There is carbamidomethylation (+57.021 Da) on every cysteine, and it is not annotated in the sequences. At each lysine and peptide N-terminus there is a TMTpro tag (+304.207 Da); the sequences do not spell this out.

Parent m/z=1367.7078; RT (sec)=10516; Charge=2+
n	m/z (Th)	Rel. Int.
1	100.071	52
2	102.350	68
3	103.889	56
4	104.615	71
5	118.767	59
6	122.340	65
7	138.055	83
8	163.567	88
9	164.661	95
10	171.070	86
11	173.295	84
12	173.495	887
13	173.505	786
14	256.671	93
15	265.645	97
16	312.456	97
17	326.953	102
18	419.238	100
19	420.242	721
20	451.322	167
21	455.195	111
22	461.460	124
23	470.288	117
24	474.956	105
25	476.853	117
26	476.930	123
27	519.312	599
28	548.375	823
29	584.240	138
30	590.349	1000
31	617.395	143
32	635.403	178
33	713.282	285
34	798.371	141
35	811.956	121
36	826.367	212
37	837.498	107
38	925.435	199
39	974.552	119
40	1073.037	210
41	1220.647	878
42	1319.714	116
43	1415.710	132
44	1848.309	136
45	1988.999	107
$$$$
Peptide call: DVAPPMEEEIVPGNDTTSPK - 90%
Chemical formula: C106[13C]14H194N24[15N]4O41S | Intensity explained: 55% | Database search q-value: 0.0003 | Precursor neutral mass: 2733.401 Da | Order taken from the database: P4-I10, P12-D15
Fragment assignments:
451.322,y1
548.375,y2
635.403,y3
837.498,y5
1220.647,y9
1319.714,y10
1073.037,y17^2
420.242,b1
519.312,b2
590.349,b3
1415.710,b10
617.395,y3-H2O
455.195,internal PPME
584.240,internal PPMEE
713.282,internal PPMEEE

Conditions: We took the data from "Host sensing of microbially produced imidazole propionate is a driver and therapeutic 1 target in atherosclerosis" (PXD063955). The sample derives from Mus musculus. Protease for the digest: trypsin. MS/MS on Orbitrap Fusion, fragmentation by HCD.